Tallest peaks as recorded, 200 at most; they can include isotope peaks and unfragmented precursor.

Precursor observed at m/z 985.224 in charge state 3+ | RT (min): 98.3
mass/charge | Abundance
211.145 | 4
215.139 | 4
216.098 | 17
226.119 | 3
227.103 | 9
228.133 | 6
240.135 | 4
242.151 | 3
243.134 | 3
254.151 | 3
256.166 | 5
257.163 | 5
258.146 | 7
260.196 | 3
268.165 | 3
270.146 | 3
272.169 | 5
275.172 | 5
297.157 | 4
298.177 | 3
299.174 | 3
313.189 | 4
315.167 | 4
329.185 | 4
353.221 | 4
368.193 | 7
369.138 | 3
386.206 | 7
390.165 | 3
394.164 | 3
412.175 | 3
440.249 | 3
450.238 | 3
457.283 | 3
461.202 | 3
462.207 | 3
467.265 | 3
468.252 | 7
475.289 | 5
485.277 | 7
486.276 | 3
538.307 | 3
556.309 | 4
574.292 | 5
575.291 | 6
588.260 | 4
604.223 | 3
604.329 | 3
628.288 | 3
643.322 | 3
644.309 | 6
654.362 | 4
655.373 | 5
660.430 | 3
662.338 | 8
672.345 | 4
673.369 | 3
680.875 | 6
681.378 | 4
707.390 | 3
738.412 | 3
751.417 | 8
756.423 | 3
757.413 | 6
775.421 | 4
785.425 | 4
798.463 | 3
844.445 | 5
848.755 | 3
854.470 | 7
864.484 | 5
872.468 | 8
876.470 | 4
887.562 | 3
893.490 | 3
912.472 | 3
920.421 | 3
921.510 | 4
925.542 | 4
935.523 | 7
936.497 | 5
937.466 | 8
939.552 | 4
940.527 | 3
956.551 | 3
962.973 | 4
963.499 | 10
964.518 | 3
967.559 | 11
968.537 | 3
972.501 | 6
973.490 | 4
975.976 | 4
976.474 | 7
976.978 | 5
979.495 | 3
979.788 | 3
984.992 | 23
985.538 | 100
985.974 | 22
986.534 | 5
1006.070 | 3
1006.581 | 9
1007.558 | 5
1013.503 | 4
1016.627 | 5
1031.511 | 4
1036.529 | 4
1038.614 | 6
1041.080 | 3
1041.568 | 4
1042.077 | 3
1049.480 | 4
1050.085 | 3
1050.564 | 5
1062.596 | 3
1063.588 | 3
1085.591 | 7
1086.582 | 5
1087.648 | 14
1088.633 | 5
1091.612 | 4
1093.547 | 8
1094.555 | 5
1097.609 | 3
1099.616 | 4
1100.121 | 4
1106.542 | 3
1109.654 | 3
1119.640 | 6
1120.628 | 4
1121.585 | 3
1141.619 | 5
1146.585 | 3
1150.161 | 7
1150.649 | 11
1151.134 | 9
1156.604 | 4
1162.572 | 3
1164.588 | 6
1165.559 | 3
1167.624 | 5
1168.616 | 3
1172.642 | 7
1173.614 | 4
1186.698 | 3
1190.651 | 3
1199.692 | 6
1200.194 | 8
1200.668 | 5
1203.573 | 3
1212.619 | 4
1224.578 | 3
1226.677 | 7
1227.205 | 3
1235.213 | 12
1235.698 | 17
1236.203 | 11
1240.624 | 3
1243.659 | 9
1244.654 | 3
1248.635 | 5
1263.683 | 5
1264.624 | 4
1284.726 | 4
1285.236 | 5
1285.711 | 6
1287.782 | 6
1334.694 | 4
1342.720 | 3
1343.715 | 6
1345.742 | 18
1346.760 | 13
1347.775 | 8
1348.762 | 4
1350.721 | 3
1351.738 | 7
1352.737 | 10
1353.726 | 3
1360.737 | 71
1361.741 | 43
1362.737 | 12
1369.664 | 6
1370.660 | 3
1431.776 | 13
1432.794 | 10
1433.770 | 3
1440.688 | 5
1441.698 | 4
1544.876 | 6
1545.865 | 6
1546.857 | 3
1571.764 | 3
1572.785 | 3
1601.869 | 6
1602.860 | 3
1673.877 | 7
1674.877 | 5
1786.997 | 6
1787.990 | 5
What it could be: {"GLSQVAVTVQALLELAPPKQQQHQLSAV": "90%"}
Matched intensity: 30%
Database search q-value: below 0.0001
Source protein: DISP complex protein LRCH3 (LRCH3, Q96II8)
Location: 750-777
Neutral mass: 2952.650 Da
Order taken from the database: G1-S3, Q10-L12, P18-Q22, H23-V28
Ions assigned:
| m/z | ion |
|---|---|
| 240.14 | b3-H2O |
| 258.15 | b3 |
| 297.16 | int SQV-H2O |
| 299.17 | int QVA |
| 313.19 | int QAL |
| 315.17 | int SQV |
| 329.19 | int LSQ |
| 368.19 | b4-H2O |
| 386.21 | b4 |
| 467.27 | b5-H2O |
| 468.25 | b5-NH3 |
| 485.28 | b5 |
| 486.28 | b5 isotope |
| 538.31 | b6-H2O |
| 556.31 | b6 |
| 654.36 | y6 |
| 655.37 | b7 |
| 672.35 | y12-NH3++ |
| 680.88 | y12++ |
| 681.38 | y12++ isotope |
| 707.39 | y13-H2O++ |
| 738.41 | b8-H2O |
| 756.42 | b8 |
| 1041.08 | y19-H2O++ |
| 1041.57 | y19-NH3++ |
| 1042.08 | y19-NH3++ isotope |
| 1050.09 | y19++ |
| 1099.62 | y20++ |
| 1100.12 | y20++ isotope |
| 1141.62 | y21-NH3++ |
| 1150.16 | y21++ |
| 1150.65 | b22++ |
| 1199.69 | y22++ |
| 1200.19 | y22++ isotope |
| 1226.68 | y23-NH3++ |
| 1235.21 | y23++ |
| 1263.68 | y11 |
| 1284.73 | y24++ |
| 1285.24 | y24++ isotope |
| 1342.72 | y12-H2O |
| 1343.72 | y12-NH3 |
| 1348.76 | y25++ |
| 1360.74 | y12 |
| 1361.74 | y12 isotope |
| 1362.74 | y12 2nd isotope |
| 1431.78 | y13 |
| 1544.88 | y14 |
| 1673.88 | y15 |
| 1674.88 | y15 isotope |
| 1787.00 | y16 |
| 1787.99 | y16 isotope |

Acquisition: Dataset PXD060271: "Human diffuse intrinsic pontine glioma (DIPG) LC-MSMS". Sample origin: Homo sapiens. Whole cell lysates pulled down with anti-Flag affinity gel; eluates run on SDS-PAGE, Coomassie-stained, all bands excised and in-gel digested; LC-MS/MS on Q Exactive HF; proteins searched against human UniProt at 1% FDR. The digest was prepared with trypsin. Tandem mass spectra were obtained on Q Exactive HF by means of HCD fragmentation.